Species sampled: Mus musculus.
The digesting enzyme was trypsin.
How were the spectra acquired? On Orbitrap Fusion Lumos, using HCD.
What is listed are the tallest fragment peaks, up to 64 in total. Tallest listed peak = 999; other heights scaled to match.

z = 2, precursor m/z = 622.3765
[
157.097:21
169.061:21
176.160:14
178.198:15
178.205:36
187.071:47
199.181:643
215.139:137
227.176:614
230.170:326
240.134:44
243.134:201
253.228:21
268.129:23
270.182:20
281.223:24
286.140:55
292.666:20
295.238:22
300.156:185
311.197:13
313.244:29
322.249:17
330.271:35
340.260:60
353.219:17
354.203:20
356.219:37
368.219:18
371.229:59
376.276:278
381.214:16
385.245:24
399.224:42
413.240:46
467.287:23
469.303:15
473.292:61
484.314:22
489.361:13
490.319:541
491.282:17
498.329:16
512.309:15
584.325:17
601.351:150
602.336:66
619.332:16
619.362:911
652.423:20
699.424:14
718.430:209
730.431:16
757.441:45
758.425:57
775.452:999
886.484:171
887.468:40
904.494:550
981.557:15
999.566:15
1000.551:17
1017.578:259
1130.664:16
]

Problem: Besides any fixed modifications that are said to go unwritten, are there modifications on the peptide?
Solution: Yes, namely a TMT 6/10/11-plex tag on K9.

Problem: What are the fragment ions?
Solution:
* 376.276 = y(1) +K[TMT6plex]
* 490.319 = y(2) +N
* 619.362 = y(3) +E
* 718.430 = y(4) +V
* 775.452 = y(5) +G
* 904.494 = y(6) +E
* 1017.578 = y(7) +L
* 1130.664 = y(8) +L
* 227.176 = b(2) +LL
* 340.260 = b(3) +L
* 469.303 = b(4) +E
* 473.292 = y(2)-NH3
* 601.351 = y(3)-H2O
* 602.336 = y(3)-NH3
* 757.441 = y(5)-H2O
* 758.425 = y(5)-NH3
* 886.484 = y(6)-H2O
* 887.468 = y(6)-NH3
* 999.566 = y(7)-H2O
* 1000.551 = y(7)-NH3
* 322.249 = b(3)-H2O
* 199.181 = a(2)
* 157.097 = int. GV
* 169.061 = int. EG-H2O
* 187.071 = int. EG
* 215.139 = int. LE-CO
* 243.134 = int. LE
* 268.129 = int. EGV-H2O
* 286.140 = int. EGV
* 300.156 = int. LEG
* 356.219 = int. LLE
* 399.224 = int. LEGV
* 413.240 = int. LLEG
* 230.170 = cleaved tag

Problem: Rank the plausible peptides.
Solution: LLLEGVENK[TMT6plex]
Match probability: 99%

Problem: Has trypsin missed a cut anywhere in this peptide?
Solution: There are none.